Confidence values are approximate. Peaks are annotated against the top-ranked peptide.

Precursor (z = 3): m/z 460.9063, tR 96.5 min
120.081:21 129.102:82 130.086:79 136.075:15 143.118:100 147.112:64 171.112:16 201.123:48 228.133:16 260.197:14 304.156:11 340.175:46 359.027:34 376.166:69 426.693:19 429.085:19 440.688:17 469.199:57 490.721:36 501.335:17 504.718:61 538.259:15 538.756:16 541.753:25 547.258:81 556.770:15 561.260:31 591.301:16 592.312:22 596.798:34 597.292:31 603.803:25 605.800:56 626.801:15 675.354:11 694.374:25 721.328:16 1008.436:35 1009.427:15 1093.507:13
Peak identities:
y1+ 147.112
y2+ 260.197
y5+ 501.335
y11++ 605.800
b2+ 171.112
b10+ 1008.436
y1-H2O+ 129.102
y1-NH3+ 130.086
y8-H2O++ 426.693
y10-H2O+ 1093.507
y10-H2O++ 547.258
y11-H2O++ 596.798
y11-NH3++ 597.292
a2+ 143.118
internal IS 201.123
internal VQ 228.133
Putative peptide: GLVQISDEGALLK + a calcium ion in place of two protons (+37.947 Da) (site open), probability 0.40
Observed mass: 1379.697 Da

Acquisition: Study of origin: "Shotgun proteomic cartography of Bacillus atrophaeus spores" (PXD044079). Source species: Bacillus atrophaeus ATCC 9372. Sample conditions: strain: ATCC 9372; material: spores; extract: SDS-PAGE single band, trypsin digest. Digestion was done with trypsin. MS instrument: Q Exactive HF.